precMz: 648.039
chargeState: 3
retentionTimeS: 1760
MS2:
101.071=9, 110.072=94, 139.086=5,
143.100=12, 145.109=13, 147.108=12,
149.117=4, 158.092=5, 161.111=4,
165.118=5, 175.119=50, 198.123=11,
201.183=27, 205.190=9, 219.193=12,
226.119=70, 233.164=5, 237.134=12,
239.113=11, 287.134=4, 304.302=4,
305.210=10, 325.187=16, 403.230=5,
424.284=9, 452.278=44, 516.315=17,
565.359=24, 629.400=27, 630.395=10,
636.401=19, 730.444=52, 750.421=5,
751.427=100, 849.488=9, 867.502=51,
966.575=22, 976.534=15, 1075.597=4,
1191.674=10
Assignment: [iTRAQ8plex]-FLADPQVHTILVER (confidence 0.99)
Modified residues: an iTRAQ 8-plex tag on the N-terminus | Formula: C82[13C]7H144N23[15N]O24 | Share of listed intensity explained: 85% | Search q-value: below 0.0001 | Protein: Cytoplasmic dynein 1 heavy chain 1 (A0A3Q1GM75) | Location: 66-79 | Taxon: Acanthochromis polyacanthus | Order taken from the database: P5-Q6, V12-E13
What each peak is: 101.071 -> immonium Q, 110.072 -> immonium H, 158.092 -> y1-NH3, 175.119 -> y1, 198.123 -> internal PQ-CO, 226.119 -> internal PQ, 237.134 -> internal VH, 239.113 -> internal HT, 287.134 -> y2-NH3, 305.210 -> tag ion, 325.187 -> internal PQV, 403.230 -> y3, 424.284 -> a1, 452.278 -> b1, 516.315 -> y4, 565.359 -> b2, 629.400 -> y5, 636.401 -> b3, 730.444 -> y6, 751.427 -> b4, 849.488 -> y7-H2O, 867.502 -> y7, 966.575 -> y8, 976.534 -> b6, 1075.597 -> b7, 1191.674 -> y10

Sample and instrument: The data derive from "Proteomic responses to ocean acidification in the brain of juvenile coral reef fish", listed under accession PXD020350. The biological source of the sample is Acanthochromis polyacanthus. Sample details: material: whole brain; time: juvenile, 5 weeks old; extract: protein, tryptic peptides, SCX fractionated; mixed channels: control and elevated CO2 (short-term, long-term, inter-generational) for sensitive and tolerant parental phenotypes. Protease for the digest: trypsin. The peptides were measured on Q Exactive HF.